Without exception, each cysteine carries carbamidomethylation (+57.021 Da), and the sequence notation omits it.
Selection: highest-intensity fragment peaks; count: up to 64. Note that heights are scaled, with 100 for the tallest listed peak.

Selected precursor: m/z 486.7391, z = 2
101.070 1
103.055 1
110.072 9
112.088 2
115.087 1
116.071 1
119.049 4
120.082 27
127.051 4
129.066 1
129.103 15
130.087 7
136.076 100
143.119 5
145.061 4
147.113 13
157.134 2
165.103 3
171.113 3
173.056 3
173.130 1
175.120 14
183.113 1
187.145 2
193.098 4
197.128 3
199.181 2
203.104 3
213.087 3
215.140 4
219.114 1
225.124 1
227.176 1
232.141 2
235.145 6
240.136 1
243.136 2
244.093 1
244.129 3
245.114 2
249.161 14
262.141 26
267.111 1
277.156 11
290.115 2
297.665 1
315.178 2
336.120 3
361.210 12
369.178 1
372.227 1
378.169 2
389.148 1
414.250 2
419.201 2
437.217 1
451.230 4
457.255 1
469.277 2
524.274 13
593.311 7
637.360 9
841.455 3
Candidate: DGYLYVDK (prob. 50%); or DGYIYVDK (prob. 50%)
These differ only by I and L, which have the same mass.
Marked peaks, assuming the first:
136.076 imm(Y)
262.141 y2
129.103 y1-H2O
249.161 int. YL-CO
524.274 y4
147.113 y1
361.210 y3
277.156 int. YL
637.360 y5
130.087 y1-NH3
145.061 a2
336.120 b3
244.129 y2-H2O
173.056 b2
378.169 int. YVD
245.114 y2-NH3

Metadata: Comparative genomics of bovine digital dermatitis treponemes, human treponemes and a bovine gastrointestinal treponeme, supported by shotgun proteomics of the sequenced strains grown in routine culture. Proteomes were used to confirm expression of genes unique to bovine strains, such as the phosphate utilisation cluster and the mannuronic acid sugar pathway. Enzyme: trypsin. Measured on Q Exactive.